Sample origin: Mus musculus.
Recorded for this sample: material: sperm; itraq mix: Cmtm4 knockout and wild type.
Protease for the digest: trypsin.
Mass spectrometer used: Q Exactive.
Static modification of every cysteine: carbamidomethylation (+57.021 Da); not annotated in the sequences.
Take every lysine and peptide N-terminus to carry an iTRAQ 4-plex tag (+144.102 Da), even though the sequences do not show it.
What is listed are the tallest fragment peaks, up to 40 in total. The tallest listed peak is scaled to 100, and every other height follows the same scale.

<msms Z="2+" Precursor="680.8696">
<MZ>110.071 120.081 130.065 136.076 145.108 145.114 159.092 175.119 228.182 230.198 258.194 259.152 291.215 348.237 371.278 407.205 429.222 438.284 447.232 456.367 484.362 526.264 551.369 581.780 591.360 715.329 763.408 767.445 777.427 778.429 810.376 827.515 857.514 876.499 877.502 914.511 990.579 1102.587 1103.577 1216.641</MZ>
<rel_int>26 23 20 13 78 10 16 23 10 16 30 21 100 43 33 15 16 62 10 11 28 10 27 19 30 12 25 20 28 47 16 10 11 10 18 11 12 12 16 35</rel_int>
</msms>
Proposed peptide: NSTFSELFK
Estimated confidence: very high
Modified residues: only the fixed ones; Formula: C57[13C]6H97N13[15N]2O18; Mass error: -2.3 ppm; Intensity explained: 41%; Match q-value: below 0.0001; Measured neutral mass: 1359.725 Da; Order not shown by the fragments: S2-T3, S5-E6
Peaks accounted for: 120.081 -> Imm-F; 145.108 -> tag ion; 259.152 -> b1+; 291.215 -> y1+; 429.222 -> b3-H2O+; 438.284 -> y2+; 447.232 -> b3+; 551.369 -> y3+; 767.445 -> y5+; 810.376 -> b6+; 914.511 -> y6+; 1102.587 -> y8+